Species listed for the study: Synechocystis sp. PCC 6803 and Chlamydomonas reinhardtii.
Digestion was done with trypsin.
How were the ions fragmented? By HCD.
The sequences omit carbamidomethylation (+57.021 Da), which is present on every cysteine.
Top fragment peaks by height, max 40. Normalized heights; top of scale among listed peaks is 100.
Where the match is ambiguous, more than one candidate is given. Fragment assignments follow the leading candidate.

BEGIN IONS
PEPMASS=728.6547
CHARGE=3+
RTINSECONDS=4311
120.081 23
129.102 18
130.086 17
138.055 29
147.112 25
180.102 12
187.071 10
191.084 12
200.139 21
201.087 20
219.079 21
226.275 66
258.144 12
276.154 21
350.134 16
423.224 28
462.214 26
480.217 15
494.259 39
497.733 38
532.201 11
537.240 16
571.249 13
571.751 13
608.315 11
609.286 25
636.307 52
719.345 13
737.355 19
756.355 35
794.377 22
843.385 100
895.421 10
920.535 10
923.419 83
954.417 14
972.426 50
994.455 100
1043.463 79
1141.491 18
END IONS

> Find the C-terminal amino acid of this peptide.
It is lysine (K).

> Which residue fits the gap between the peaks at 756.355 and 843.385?
The gap amounts to 87.030; the matching residue is serine (S) at residue mass 87.032.

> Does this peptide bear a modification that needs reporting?
Yes, it bears oxidation on M11.

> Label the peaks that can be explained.
147.11	y1 +K
276.15	y2 +E
423.22	y3 +F
494.26	y4 +A
609.29	y5 +D
756.36	y6 +F
843.39	y7 +S
972.43	y8 +E
1043.46	y9 +A
480.22	b4
537.24	b5 +G
636.31	b6 +V
737.36	b7 +T
794.38	b8 +G
923.42	b9 +E
462.21	b9++
994.46	b10 +A
497.73	b10++
1141.49	b11 +M[+15.9949]
571.25	b11++
129.10	y1-H2O
130.09	y1-NH3
258.14	y2-H2O
954.42	y8-H2O
719.35	b7-H2O
200.14	a2
608.32	a6
895.42	a9
187.07	internal-GE
191.08	internal-AM[+15.9949]-CO
201.09	internal-EA
219.08	internal-AM[+15.9949]
350.13	internal-SFD
120.08	imm. F
571.75	b11++ 13C

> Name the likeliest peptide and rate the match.
- NLDHGVTGEAM[+15.9949]AESFDAFEK: secure

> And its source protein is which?
2-oxoglutarate dehydrogenase, mitochondrial (CHLRE_12g537200v5, A0A2K3D581, Chlamydomonas reinhardtii), residues 87 to 106.

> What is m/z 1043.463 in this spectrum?
The m/z 1043.463 peak is y9, meaning the last 9 residues (AESFDAFEK), charge 1+.

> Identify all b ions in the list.
b4, b5, b6, b7, b8, b9, b10 and b11.

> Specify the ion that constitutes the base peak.
The peak at m/z 994.455 belongs to b10, i.e. the first 10 residues (NLDHGVTGEA), charge 1+.